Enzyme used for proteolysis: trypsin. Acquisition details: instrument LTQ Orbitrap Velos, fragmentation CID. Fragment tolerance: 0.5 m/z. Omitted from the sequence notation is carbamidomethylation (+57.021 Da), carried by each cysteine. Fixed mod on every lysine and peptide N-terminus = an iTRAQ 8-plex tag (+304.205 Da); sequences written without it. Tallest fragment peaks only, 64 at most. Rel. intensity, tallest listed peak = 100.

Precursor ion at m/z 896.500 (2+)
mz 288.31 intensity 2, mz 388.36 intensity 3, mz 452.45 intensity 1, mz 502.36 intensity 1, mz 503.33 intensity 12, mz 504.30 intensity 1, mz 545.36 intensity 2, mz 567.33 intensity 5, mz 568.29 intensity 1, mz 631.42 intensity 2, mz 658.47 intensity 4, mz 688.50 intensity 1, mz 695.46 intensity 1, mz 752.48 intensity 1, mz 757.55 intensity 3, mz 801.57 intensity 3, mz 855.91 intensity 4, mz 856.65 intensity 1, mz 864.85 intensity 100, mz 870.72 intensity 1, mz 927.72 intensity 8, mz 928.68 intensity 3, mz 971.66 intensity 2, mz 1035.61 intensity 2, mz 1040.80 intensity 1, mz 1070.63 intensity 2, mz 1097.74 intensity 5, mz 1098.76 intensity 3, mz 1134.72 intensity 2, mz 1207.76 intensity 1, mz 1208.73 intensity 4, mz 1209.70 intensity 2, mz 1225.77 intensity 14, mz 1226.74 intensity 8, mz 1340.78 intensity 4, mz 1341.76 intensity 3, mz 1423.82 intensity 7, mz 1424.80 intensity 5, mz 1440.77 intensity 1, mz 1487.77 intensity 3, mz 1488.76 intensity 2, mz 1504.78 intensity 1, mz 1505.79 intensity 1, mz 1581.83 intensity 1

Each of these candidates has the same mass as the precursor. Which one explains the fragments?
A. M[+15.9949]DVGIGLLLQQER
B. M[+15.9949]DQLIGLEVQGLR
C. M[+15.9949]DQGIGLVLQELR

Select C (M[+15.9949]DQGIGLVLQELR).

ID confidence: 0.99
Labelled peaks:
  1225.77 y11
  1226.74 y11 iso1
  927.72 y8
  567.33 b2
  1097.74 y10
  658.47 y5
  1208.73 y11-NH3
  1340.78 y12
  1487.77 b11-NH3
  757.55 y6
  928.68 y8 iso1
  1098.76 y10 iso1
  1341.76 y12 iso1
  1209.70 y11-NH3 iso1
  288.31 y2
  1488.76 b11-NH3 iso1
  1035.61 b7
  545.36 y4
  1134.72 b8
  568.29 b2 iso1
  1207.76 y11-H2O